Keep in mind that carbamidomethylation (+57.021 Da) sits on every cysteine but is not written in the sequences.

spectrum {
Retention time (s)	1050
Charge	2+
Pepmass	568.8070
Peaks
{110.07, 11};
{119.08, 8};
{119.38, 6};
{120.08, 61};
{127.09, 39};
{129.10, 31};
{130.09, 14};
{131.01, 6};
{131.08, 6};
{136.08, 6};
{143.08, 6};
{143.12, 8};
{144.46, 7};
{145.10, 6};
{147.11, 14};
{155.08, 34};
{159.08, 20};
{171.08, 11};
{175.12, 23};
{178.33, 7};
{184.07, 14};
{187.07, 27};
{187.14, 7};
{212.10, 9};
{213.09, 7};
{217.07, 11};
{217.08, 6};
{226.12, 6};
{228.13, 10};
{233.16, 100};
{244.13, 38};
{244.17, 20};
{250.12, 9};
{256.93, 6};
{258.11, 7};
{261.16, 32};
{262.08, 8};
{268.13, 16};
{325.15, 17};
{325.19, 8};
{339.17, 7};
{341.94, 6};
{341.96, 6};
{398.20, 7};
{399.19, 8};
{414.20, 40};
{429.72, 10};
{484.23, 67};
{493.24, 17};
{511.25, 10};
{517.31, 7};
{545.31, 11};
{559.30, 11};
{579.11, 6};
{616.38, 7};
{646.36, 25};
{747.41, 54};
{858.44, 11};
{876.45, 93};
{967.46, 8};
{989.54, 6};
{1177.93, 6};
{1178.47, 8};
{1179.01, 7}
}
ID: FLETTQK[GG]R
Confidence: secure, 99%
Mods: a diglycine remnant of ubiquitin on K7; Elemental formula: C49H81N15O16; Calculated monoisotopic mass: 1135.5986 Da; Precursor error: +0.8 ppm; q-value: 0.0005; From protein: Related to 2-hydroxy-3-oxopropionate reductase (A0A0F7SP91); Position in protein: 86-93; Protein's organism: Phaffia rhodozyma; Order not fixed by the main ion series: Q6-K7
Peak assignments: immonium F (120.08), y1 (175.12), a2 (233.16), b2 (261.16), y6-H2O^2 (429.72), y3 (545.31), y4 (646.36), y5 (747.41), y6-H2O (858.44), y6 (876.45), y7 (989.54)

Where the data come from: Sample origin: Phaffia rhodozyma. Sample details: strain: CBS 6938; material: cells; time: 12 h culture; extract: K-ε-GG ubiquitin remnant peptide enrichment. Proteins were subjected to digestion with trypsin. Note that the data were acquired on Q Exactive HF-X with HCD fragmentation.